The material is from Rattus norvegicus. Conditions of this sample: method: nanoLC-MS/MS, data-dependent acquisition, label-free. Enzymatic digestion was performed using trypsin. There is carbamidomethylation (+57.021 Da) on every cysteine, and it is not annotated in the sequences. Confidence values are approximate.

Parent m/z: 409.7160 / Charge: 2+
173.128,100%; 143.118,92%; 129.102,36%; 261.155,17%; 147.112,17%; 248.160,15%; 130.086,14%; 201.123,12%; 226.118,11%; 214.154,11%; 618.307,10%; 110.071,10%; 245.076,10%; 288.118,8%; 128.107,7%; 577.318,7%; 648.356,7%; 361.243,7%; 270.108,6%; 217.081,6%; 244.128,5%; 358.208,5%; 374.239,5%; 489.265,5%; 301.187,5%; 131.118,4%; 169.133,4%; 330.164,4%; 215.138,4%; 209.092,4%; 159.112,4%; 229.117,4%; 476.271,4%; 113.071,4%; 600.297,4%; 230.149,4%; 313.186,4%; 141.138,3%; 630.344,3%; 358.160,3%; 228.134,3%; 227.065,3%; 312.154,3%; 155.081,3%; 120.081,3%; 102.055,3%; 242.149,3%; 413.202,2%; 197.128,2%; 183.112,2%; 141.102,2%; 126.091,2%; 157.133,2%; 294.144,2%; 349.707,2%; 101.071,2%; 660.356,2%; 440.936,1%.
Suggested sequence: SLEDLNK
How sure: very likely
Modifications: none
Molecular formula: C34H59N9O14
Calculated monoisotopic mass: 817.4181 Da
Explained intensity: 46%
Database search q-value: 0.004
Source protein: Apolipoprotein A-IV (Apoa4, P02651)
Protein's organism: Rattus norvegicus
Residues the ladder does not order: S1-L2
Peak identities: a(2) at 173.128, y(1)-H2O at 129.102, y(2) at 261.155, y(1) at 147.112, y(1)-NH3 at 130.086, b(2) at 201.123, y(5) at 618.307, y(2)-NH3 at 244.128, y(3) at 374.239, y(4) at 489.265, b(3) at 330.164, y(5)-H2O at 600.297, LED internal at 358.160, b(3)-H2O at 312.154, Imm-E at 102.055, b(2)-H2O at 183.112